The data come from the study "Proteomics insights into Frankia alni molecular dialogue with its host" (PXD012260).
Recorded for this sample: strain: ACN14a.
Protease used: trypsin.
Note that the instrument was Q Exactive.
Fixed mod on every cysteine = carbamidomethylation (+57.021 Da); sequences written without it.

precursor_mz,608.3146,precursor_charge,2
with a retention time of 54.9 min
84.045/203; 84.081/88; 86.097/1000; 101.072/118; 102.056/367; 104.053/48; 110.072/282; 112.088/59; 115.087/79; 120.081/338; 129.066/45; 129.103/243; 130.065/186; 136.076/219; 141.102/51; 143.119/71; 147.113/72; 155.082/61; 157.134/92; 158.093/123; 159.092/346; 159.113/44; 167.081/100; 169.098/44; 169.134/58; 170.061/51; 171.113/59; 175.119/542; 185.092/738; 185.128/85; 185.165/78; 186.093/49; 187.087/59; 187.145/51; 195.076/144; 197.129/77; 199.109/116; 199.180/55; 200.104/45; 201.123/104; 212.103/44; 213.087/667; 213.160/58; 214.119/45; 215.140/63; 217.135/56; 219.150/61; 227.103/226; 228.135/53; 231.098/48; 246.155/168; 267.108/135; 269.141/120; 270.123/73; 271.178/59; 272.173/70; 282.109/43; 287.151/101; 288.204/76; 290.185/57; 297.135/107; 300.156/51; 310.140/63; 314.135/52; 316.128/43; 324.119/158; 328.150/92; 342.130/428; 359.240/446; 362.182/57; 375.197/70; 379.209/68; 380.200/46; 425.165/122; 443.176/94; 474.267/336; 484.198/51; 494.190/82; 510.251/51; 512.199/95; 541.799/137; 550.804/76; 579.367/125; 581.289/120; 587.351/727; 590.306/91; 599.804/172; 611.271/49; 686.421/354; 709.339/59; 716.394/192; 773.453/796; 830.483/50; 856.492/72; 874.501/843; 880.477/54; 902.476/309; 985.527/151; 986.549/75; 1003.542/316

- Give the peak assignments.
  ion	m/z
imm(L/I)	86.10
y8	874.50
y7	773.45
a2	185.09
y5	587.35
b2	213.09
y1	175.12
y3	359.24
b3	342.13
imm(E)	102.06
y6	686.42
y4	474.27
y9	1003.54
PE internal	227.10
imm(E-H2O)	84.05
p-NH3++	599.80
b3-H2O	324.12
y9-H2O	985.53
b2-H2O	195.08
y10-H2O++	541.80
y1-NH3	158.09
b4-H2O	425.17
PE-CO internal	199.11
b5-H2O	512.20
b4	443.18
AL-CO internal	157.13
PET internal	328.15
AL internal	185.13
VL-CO internal	185.17
y10++	550.80
y2	288.20
y8-H2O	856.49
PET-H2O internal	310.14
y2-NH3	271.18
imm(R-NH3)	112.09
VL internal	213.16
a3	314.14
LDA internal	300.16
b6-H2O	611.27
a2 isotope	186.09
ET internal	231.10

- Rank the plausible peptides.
  DPETSVLDALR (confidence 99%)

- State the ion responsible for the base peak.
  The signal at m/z 86.097 is annotated imm(L/I): the immonium ion of leucine or isoleucine.

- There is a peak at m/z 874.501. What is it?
  The m/z 874.501 peak is y8, meaning the last 8 residues (TSVLDALR), charge 1+.

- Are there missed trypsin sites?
  No missed cleavages.

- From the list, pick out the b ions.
  b2, b3 and b4.